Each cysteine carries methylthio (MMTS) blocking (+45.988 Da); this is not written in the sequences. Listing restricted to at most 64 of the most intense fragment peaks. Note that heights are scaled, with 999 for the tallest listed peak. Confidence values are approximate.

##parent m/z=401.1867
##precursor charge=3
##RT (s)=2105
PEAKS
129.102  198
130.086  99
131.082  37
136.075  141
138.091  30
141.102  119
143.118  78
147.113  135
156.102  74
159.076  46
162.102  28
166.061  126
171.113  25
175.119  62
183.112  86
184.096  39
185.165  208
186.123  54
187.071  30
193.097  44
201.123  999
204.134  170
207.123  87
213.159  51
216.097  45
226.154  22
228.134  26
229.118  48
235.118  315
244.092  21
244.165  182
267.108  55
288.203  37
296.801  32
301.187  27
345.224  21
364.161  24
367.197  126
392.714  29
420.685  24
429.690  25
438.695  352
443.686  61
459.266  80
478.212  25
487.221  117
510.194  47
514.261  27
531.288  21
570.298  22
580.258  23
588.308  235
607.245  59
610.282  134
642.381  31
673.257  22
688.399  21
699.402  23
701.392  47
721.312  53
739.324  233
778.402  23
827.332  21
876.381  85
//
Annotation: 147.113: y1 +K, 204.134: y2 +G, 367.197: y3 +Y, 610.282: y6 +GGE, 739.324: y7 +E, 876.381: y8 +H, 438.695: y8++, 487.221: y9++ +P, 229.118: b2 +DL, 129.102: y1-H2O, 130.086: y1-NH3, 186.123: y2-H2O, 721.312: y7-H2O, 429.690: y8-H2O++, 478.212: y9-H2O++, 201.123: a2, 159.076: internal EG-CO, 187.071: internal EG, 207.123: internal PH-CO, 235.118: internal PH, 244.092: internal EGG, 267.108: internal HE, 364.161: internal PHE, 607.245: internal PHEGGE, 136.075: imm(Y)
Candidate: DLPHEGGEYGK
Conf.: very strong, 99%
PTMs: none; Explained intensity: 63%; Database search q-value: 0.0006; Protein: Protein CHUP1, chloroplastic (AXG93_1593s1130, A0A176WMQ7); Position in protein: 108-118; Species: Marchantia polymorpha; Measured neutral mass: 1200.538 Da; Residues the ladder does not order: D1-L2, G6-E8

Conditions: Sample: Marchantia polymorpha. The peptides result from digestion with trypsin. Which instrument and fragmentation? Orbitrap Exploris 480 and HCD.